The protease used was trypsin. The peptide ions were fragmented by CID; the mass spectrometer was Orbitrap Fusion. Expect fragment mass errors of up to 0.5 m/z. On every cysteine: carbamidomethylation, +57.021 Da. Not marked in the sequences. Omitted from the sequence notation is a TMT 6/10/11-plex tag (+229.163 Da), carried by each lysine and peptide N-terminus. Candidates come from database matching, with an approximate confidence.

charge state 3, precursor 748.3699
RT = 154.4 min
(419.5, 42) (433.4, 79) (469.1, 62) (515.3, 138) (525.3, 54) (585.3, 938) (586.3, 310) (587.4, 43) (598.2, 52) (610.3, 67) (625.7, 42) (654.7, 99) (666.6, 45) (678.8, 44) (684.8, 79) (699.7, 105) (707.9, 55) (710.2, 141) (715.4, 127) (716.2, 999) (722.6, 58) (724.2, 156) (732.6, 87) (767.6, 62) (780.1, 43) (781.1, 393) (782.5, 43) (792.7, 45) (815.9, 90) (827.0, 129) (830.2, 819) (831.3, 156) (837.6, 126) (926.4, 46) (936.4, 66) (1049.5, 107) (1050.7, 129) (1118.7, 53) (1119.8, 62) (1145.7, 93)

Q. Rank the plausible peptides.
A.
  GIDPPQVLS(+79.97)PDMVPPSER [confident, 98%]

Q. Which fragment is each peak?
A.
- 716.2: precursor-H3PO4+++
- 585.3: y5
- 830.2: b13++
- 586.3: y5 isotope
- 515.3: b3
- 837.6: b6
- 1049.5: b8
- 654.7: y11++ or y12-H3PO4++
- 815.9: y15-H3PO4++
- 936.4: b7
- 1118.7: b9-H3PO4

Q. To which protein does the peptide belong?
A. Epidermal growth factor receptor substrate 15-like 1 (Eps15l1, Q60902), residues 345 to 362.

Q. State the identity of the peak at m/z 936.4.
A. The ion b7 gives the peak at m/z 936.4; it corresponds to the first 7 residues (GIDPPQV), charge 1+.

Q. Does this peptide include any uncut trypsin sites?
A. Missed sites: 0.

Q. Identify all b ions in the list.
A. b3, b6, b7, b8 and b13.